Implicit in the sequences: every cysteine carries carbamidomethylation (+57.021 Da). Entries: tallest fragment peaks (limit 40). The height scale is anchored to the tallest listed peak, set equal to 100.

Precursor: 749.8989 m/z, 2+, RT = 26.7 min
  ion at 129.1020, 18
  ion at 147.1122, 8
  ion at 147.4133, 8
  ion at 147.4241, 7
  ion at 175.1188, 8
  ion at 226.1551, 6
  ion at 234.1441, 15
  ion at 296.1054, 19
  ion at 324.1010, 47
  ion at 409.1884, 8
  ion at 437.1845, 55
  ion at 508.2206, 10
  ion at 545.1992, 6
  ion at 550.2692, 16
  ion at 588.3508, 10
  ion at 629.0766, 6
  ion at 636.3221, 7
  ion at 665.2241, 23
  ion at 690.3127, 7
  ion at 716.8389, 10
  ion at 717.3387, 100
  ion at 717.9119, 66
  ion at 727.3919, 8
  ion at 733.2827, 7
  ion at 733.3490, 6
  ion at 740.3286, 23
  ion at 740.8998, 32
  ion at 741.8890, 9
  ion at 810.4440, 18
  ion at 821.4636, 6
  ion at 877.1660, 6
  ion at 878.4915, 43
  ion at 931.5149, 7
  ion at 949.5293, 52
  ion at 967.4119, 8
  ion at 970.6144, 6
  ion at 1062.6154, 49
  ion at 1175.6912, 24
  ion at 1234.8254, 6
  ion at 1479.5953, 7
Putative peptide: CYIIAGTASKSISK [99%]
PTMs: only the fixed ones
Elemental formula: C65H111N17O21S
Theoretical neutral mass: 1497.7861 Da
Error: -1.9 ppm
Bond coverage: 7 of 13
Labelled peaks:
y1-18	129.1020
y1	147.1122
y2	234.1441
a2	296.1054
b2	324.1010
a3	409.1884
b3	437.1845
b4	550.2692
y12^2	588.3508
parent-18^2	740.8998
y8	821.4636
y9	878.4915
y10-18	931.5149
y10	949.5293
y11	1062.6154
y12	1175.6912

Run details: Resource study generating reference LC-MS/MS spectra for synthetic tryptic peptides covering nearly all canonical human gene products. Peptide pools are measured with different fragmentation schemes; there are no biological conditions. Conditions of this sample: run type: standard. Fragmentation type: HCD. Sample: chemically synthesised peptides.